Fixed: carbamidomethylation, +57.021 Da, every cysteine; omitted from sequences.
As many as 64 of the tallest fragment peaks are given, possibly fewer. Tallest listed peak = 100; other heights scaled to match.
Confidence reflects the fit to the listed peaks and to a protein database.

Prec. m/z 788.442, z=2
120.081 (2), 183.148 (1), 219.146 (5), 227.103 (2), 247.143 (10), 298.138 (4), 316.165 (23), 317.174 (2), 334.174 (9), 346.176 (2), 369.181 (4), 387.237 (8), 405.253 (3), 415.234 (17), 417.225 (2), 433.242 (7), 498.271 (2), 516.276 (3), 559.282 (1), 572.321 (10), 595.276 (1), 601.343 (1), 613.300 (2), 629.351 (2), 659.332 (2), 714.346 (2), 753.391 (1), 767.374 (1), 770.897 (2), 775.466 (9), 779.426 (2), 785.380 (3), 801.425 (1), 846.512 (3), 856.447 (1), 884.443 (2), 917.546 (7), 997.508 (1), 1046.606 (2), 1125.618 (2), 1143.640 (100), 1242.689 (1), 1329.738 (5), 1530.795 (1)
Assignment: VFSVPEAAPFTAVLK
ID confidence: 99%
Modified residues: none
Theoretical neutral mass: 1574.8708 Da
Cleavages seen: 6 of 14
Observed mass: 1574.869 Da
Order not shown by the fragments: V1-F2, P5-E6, P9-K15
Ion assignments: 120.081 (imm(F)) | 219.146 (a2) | 227.103 (internal-PE) | 247.143 (b2) | 298.138 (internal-PEA) | 316.165 (b3-H2O) | 334.174 (b3) | 346.176 (internal-PFT) | 415.234 (b4-H2O) | 433.242 (b4) | 516.276 (internal-PFTAV) | 572.321 (y11²⁺) | 659.332 (b6) | 775.466 (y7) | 779.426 (precursor-H2O²⁺) | 801.425 (b8) | 846.512 (y8) | 917.546 (y9) | 1125.618 (y11-H2O) | 1143.640 (y11) | 1242.689 (y12) | 1329.738 (y13)

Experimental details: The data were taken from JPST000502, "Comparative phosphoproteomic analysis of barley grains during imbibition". Proteins were subjected to digestion with trypsin. The mass spectrometer used for acquisition was TripleTOF 5600.